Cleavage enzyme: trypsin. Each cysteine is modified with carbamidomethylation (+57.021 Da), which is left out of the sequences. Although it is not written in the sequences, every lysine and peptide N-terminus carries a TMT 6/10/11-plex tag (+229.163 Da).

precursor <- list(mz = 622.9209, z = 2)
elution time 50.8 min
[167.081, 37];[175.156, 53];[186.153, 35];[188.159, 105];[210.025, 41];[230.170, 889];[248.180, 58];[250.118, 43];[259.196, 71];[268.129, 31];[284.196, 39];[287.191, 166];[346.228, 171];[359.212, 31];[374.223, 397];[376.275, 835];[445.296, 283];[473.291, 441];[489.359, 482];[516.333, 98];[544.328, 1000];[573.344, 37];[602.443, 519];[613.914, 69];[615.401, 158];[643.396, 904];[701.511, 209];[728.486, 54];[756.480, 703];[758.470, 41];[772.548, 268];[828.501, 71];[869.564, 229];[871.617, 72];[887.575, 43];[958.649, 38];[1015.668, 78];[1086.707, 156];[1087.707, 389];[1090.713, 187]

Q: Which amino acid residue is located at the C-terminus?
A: Lysine, written K.

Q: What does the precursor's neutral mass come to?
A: The m/z less the proton mass (1.00728), all multiplied by 2, is 1243.827 Da.

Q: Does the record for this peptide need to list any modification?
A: No.

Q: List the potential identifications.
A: GSVAVLIK
Confidence: almost certain, 99%

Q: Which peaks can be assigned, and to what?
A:
m/z 376.275: y(1)
m/z 489.359: y(2)
m/z 602.443: y(3)
m/z 701.511: y(4)
m/z 772.548: y(5)
m/z 871.617: y(6)
m/z 958.649: y(7)
m/z 287.191: b(1)
m/z 374.223: b(2)
m/z 473.291: b(3)
m/z 544.328: b(4)
m/z 643.396: b(5)
m/z 756.480: b(6)
m/z 869.564: b(7)
m/z 259.196: a(1)
m/z 346.228: a(2)
m/z 445.296: a(3)
m/z 516.333: a(4)
m/z 615.401: a(5)
m/z 728.486: a(6)
m/z 613.914: parent-H2O++
m/z 284.196: int AVL
m/z 230.170: tag ion

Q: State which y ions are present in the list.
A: y1, y2, y3, y4, y5, y6 and y7.

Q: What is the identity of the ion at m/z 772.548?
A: The m/z 772.548 peak is y(5), meaning the last 5 residues (AVLIK), charge 1+.

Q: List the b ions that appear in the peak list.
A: b1, b2, b3, b4, b5, b6 and b7.

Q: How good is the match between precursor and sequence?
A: The m/z should be 622.9208 in theory, so the error is +0.2 ppm.